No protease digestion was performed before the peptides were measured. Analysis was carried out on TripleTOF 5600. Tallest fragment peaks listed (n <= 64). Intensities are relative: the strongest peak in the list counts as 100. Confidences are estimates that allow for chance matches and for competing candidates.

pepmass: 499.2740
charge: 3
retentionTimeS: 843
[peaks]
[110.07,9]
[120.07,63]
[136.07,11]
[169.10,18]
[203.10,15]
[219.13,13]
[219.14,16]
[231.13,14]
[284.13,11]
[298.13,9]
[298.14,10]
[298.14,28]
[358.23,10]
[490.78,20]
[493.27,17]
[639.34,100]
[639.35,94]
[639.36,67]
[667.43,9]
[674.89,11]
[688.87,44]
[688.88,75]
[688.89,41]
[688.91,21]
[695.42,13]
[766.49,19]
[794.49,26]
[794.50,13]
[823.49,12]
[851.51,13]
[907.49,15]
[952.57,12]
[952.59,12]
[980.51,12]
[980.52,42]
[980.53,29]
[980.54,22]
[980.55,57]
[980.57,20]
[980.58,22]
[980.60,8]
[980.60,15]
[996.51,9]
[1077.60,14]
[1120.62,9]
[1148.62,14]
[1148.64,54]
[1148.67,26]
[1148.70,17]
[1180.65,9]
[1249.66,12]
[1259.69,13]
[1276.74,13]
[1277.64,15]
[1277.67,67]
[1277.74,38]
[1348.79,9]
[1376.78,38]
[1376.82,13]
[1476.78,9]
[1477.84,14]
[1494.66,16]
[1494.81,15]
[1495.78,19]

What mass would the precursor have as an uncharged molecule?
Applying (m/z − 1.00728) × 3 yields 1494.800 Da.

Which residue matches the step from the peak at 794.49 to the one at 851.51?
The match is glycine (G): gap 57.02, residue mass 57.02.

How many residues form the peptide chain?
Length: 14 residues.

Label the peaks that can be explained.
120.07 [y1 +T], 695.42 [b6], 794.49 [b7 +V], 851.51 [b8 +G], 980.55 [b9 +E], 490.78 [b9 2+], 1077.60 [b10 +P], 1148.64 [b11 +A], 1277.67 [b12 +E], 639.35 [b12 2+], 688.88 [b13 2+ +V], 1259.69 [b12-H2O], 667.43 [a6], 766.49 [a7], 493.27 [precursor-H2O 3+], 284.13 [internal GEP], 298.14 [internal EPA]

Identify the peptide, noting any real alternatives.
LKREPAVGEPAEVT
Est. probability: 0.99

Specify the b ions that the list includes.
b6, b7, b8, b9, b10, b11, b12 and b13.

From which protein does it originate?
Intercellular adhesion molecule 1 (ICAM1, P05362), residues 157 to 170.